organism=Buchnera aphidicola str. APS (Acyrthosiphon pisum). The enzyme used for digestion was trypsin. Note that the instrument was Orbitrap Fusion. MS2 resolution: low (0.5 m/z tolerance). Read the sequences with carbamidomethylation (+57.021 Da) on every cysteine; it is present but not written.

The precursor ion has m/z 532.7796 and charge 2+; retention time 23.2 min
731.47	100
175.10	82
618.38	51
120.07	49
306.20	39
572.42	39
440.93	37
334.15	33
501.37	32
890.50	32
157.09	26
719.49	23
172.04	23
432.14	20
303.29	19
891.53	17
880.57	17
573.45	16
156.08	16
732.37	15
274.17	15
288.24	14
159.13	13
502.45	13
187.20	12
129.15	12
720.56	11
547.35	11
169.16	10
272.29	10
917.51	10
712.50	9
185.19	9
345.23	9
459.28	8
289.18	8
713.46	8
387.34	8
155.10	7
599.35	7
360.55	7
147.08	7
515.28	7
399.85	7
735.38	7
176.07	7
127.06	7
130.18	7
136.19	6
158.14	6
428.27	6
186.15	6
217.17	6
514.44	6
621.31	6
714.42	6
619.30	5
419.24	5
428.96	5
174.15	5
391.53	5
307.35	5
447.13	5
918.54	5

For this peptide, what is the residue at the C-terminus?
That is arginine (R).

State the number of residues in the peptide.
The peptide has 8 residues.

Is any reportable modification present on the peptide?
Modifications to report: none.

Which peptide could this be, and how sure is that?
FWIADEKR
How sure: 0.99

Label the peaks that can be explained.
157.09 -> y1-H2O | 159.13 -> W immonium | 175.10 -> y1 | 274.17 -> y4^2+ | 303.29 -> y2 | 306.20 -> a2 | 334.15 -> b2 | 419.24 -> a3 | 459.28 -> y7^2+ | 547.35 -> y4 | 618.38 -> y5 | 619.30 -> y5 isotope | 731.47 -> y6 | 732.37 -> y6 isotope | 890.50 -> b7 | 891.53 -> b7 isotope | 917.51 -> y7 | 918.54 -> y7 isotope